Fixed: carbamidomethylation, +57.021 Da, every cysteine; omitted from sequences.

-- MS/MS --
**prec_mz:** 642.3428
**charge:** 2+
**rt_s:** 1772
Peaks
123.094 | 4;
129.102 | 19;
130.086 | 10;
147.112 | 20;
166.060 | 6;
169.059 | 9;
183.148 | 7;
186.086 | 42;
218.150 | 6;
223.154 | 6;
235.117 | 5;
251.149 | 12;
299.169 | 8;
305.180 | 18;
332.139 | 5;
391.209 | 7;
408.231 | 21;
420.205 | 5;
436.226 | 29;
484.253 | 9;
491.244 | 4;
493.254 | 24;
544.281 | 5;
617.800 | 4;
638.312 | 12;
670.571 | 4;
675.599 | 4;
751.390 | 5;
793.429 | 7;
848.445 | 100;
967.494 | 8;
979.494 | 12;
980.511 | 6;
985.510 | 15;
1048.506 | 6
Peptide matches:
- GQIHPIFADSAK (near certain)
Mods: none
Elemental formula: C58H90N16O17
Theoretical neutral mass: 1282.6670 Da
Intensity explained: 89%
Bonds covered: 10 of 11
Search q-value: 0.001
Cleavage: one end was not made by the enzyme
What each peak is:
129.102	y1-H2O
130.086	y1-NH3
147.112	y1
169.059	b2-NH3
186.086	b2
218.150	y2
223.154	internal-IH-CO
235.117	internal-HP
251.149	internal-IH
299.169	b3
305.180	y3
408.231	a4
420.205	y4
436.226	b4
484.253	y9-H2O(2+)
491.244	y5
493.254	y9(2+)
638.312	y6
751.390	y7
793.429	b7
848.445	y8
967.494	y9-H2O
979.494	b9
985.510	y9
1048.506	b10-H2O

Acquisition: Proteolytic enzyme: trypsin. Setup: Orbitrap Exploris 480, HCD.